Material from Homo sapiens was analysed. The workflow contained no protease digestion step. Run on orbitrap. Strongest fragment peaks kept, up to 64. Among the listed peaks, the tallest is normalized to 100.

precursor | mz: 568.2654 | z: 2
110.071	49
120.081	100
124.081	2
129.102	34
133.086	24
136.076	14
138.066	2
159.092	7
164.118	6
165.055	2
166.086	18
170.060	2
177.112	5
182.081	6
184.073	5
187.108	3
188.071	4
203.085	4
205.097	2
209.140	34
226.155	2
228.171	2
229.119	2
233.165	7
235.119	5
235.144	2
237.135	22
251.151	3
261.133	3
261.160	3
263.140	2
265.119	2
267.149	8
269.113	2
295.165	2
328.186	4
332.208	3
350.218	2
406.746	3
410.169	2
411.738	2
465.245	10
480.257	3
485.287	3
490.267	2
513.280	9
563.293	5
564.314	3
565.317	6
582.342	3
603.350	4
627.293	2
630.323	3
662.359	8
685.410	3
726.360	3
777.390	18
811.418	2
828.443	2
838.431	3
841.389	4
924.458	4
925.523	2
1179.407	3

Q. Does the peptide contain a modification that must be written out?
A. Yes. Mods: oxidation on M5.

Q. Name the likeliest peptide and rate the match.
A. FFDVM[+15.9949]TGRF
Posterior probability: 0.99
Lower-ranked matches: n/a

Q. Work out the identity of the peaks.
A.
120.081,immonium F
166.086,y1
267.149,a2
410.169,b3
480.257,y4
563.293,y5-CH4SO
627.293,y5
662.359,y6-CH4SO
726.360,y6
777.390,y7-CH4SO
841.389,y7
924.458,y8-CH4SO

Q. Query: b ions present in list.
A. b3.

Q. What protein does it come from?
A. Complement C1q tumor necrosis factor-related protein 3 (C1QTNF3, Q9BXJ4), residues 147 to 155.

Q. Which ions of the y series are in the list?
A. y1, y4, y5, y6 and y7.

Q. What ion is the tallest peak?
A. The peak at m/z 120.081 is assigned to immonium F, which represents the immonium ion of phenylalanine.